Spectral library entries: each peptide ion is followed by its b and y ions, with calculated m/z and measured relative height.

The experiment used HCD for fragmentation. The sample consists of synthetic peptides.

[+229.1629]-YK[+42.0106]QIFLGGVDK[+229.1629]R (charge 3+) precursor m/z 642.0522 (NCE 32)
175.119	60	y1
266.692	999	y2++
282.173	20	b2++
324.206	40	y3++
346.202	40	b3++
393.234	40	b1
402.250	20	y5++
402.744	60	b4++
430.761	30	y6++
476.279	30	b5++
487.303	40	y7++
532.377	60	y2
560.837	50	y8++
561.331	30	b7++
563.339	60	b2
617.379	30	y9++
647.404	30	y3
681.409	50	y10++
691.398	130	b3
766.462	90	y11++
803.494	20	y5
804.482	120	b4
860.515	60	y6
875.519	60	b11++
951.550	70	b5
973.599	30	y7
1064.634	30	b6
1120.668	20	y8
1121.656	30	b7
1392.772	90	b10

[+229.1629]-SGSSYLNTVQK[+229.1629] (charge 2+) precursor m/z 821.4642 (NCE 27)
317.202	370	b1
374.224	160	b2
376.276	959	y1
461.256	270	b3
504.334	999	y2
548.288	310	b4
603.403	410	y3
704.450	380	y4
711.351	480	b5
818.493	759	y5
824.435	609	b6
931.577	400	y6
938.478	300	b7
1039.526	350	b8
1094.641	190	y7
1138.594	450	b9
1266.653	380	b10
1268.705	120	y9

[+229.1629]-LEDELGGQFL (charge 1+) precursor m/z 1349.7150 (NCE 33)
343.254	240	b1
472.297	300	b2
587.324	999	b3
716.366	949	b4
829.450	579	b5
886.472	340	b6
943.493	340	b7
1071.552	569	b8
1218.620	240	b9

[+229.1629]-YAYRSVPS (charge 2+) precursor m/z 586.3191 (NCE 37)
203.103	999	y2
302.171	30	y3
392.221	430	b4++
393.234	160	b1
435.737	360	b5++
464.271	230	b2
485.271	300	b6++
533.798	150	b7++
627.334	220	b3
708.367	80	y6
779.405	180	y7
783.435	30	b4
870.467	40	b5
969.536	60	b6

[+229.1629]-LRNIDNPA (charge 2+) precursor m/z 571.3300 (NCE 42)
187.108	629	y2
343.254	80	b1
363.745	40	b4++
421.258	999	b5++
478.280	210	b6++
526.806	50	b7++
726.482	40	b4
841.509	300	b5
955.552	160	b6

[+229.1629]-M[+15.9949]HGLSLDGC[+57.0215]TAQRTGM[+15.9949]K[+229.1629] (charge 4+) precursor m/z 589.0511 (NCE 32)
257.636	300	b2++
286.147	799	b3++
342.689	466	b4++
376.276	100	y1
377.206	833	b1
386.205	599	b5++
419.244	67	y5++
483.274	166	y6++
500.260	366	b7++
514.265	200	b2
518.792	233	y7++
569.316	466	y8++
571.286	233	b3
649.331	200	y9++
677.842	999	y10++
684.370	133	b4
735.356	966	y11++
771.402	67	b5
791.898	366	y12++
835.414	566	y13++
836.908	100	b13++

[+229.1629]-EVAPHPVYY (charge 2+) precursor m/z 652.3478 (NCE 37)
182.081	10	y1
345.145	140	y2
359.213	140	b1
382.219	480	b5++
430.745	60	b6++
458.281	220	b2
480.279	80	b7++
529.318	999	b3
541.266	40	y4
626.371	320	b4
763.430	420	b5

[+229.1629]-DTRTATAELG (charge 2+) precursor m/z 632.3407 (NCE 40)
189.123	240	y2
318.166	10	y3
345.197	410	b1
387.719	30	b5++
438.243	190	b6++
446.245	40	b2
473.761	230	b7++
538.283	999	b8++
594.825	110	b9++
774.431	10	b5
818.437	30	y8
875.478	130	b6
919.484	639	y9
946.516	60	b7
1075.558	120	b8

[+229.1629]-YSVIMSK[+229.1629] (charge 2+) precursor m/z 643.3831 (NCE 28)
376.276	370	y1
393.234	999	b1
463.308	430	y2
480.266	420	b2
579.334	659	b3
594.348	629	y3
692.418	390	b4
707.432	460	y4
806.501	150	y5
823.459	140	b5
893.533	380	y6
910.491	60	b6

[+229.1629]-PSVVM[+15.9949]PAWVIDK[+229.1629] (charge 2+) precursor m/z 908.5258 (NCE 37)
376.276	999	y1
414.255	390	b2
491.303	270	y2
513.323	629	b3
604.387	260	y3
612.392	639	b4
703.455	160	y4
759.427	130	b5
889.534	110	y5
927.517	40	b7
960.572	30	y6
1057.624	280	y7
1113.596	30	b8
1204.660	10	y8
1212.665	20	b9

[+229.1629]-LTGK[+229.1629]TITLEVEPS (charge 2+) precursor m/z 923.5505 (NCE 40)
106.050	110	y1
203.103	999	y2
343.254	280	b1
444.302	110	b2
501.323	40	b3
536.860	360	b6++
587.384	769	b7++
643.926	400	b8++
708.447	809	b9++
757.982	70	b10++
822.503	30	b11++
858.581	70	b4
959.629	80	b5
1072.713	50	b6
1173.761	60	b7
1286.845	30	b8
1415.887	40	b9

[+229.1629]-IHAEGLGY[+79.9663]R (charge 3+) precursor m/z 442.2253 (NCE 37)
175.119	230	y1
240.660	999	b2++
276.179	100	b3++
340.700	110	b4++
343.254	849	b1
369.211	140	b5++
418.149	40	y2
475.170	519	y3
480.313	659	b2
551.350	50	b3
588.254	150	y4
645.276	589	y5
680.393	30	b4
737.414	50	b5
774.318	130	y6
845.355	80	y7